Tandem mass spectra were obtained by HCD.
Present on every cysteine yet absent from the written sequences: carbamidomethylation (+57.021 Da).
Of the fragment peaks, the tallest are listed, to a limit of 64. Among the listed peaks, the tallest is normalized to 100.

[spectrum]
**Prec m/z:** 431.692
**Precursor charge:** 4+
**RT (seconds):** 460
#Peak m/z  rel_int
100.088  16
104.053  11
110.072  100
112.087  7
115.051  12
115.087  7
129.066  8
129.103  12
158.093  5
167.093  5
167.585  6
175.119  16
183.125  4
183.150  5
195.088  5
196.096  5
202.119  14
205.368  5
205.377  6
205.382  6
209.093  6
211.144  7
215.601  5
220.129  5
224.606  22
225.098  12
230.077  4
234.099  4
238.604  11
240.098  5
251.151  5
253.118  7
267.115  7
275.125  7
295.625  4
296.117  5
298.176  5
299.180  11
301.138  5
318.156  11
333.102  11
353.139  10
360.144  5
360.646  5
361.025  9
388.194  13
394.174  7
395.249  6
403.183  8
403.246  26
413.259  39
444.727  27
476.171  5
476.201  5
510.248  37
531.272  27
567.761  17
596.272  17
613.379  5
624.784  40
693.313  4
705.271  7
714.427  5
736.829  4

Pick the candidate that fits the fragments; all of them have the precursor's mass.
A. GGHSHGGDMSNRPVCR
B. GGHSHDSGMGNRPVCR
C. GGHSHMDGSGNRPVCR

GGHSHGGDMSNRPVCR (A).

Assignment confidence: 99%
Peaks accounted for: 175.119 -> y1 | 531.272 -> y4 | 444.727 -> y7++ | 510.248 -> y8++ | 567.761 -> y9++ | 596.272 -> y10++ | 624.784 -> y11++ | 693.313 -> y12++ | 736.829 -> y13++ | 403.183 -> y14++++ | 115.051 -> b2 | 476.201 -> b5 | 238.604 -> b5++ | 267.115 -> b6++ | 295.625 -> b7++ | 705.271 -> b8 | 353.139 -> b8++ | 158.093 -> y1-NH3 | 234.099 -> b3-H2O | 167.093 -> int. GH-CO | 195.088 -> int. GH | 225.098 -> int. HS | 230.077 -> int. GGD | 104.053 -> immonium M | 110.072 -> immonium H | 112.087 -> immonium R-NH3